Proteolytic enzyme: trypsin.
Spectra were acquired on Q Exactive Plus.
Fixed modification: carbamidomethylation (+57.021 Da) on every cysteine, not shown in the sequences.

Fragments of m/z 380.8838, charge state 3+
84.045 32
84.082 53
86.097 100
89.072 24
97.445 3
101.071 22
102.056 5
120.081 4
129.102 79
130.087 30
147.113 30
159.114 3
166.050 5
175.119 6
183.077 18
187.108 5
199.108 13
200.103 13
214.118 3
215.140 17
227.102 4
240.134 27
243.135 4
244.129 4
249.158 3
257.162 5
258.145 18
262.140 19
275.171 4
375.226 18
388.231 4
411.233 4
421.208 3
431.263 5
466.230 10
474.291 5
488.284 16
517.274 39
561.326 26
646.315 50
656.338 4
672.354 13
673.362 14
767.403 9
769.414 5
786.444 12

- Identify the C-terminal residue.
  Lysine [K].

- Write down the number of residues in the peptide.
  11 residues.

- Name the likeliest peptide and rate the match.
  PEKLGQGGVQK - 99%

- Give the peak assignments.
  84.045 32 immonium E-18
84.082 53 immonium K-17
86.097 100 immonium L/I
89.072 24 ?
97.445 3 ?
101.071 22 immonium Q
102.056 5 immonium E
120.081 4 ?
129.102 79 y1-18
130.087 30 y1-17
147.113 30 y1
159.114 3 ?
166.050 5 ?
175.119 6 ?
183.077 18 ?
187.108 5 ?
199.108 13 a2
200.103 13 ?
214.118 3 internal GGV
215.140 17 ?
227.102 4 b2
240.134 27 ?
243.135 4 ?
244.129 4 ?
249.158 3 ?
257.162 5 y2-18
258.145 18 y2-17
262.140 19 ?
275.171 4 y2
375.226 18 ?
388.231 4 ?
411.233 4 ?
421.208 3 ?
431.263 5 y4
466.230 10 ?
474.291 5 ?
488.284 16 y5
517.274 39 ?
561.326 26 ?
646.315 50 ?
656.338 4 y7-17
672.354 13 ?
673.362 14 y7
767.403 9 b8
769.414 5 y8-17
786.444 12 y8

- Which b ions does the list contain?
  b2 and b8.

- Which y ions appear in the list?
  y1, y2, y4, y5, y7 and y8.

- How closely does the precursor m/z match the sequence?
  The computed m/z is 380.8839; the error is therefore -0.3 ppm.

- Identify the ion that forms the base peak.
  That peak, m/z 86.097, is immonium L/I: the immonium ion of leucine or isoleucine.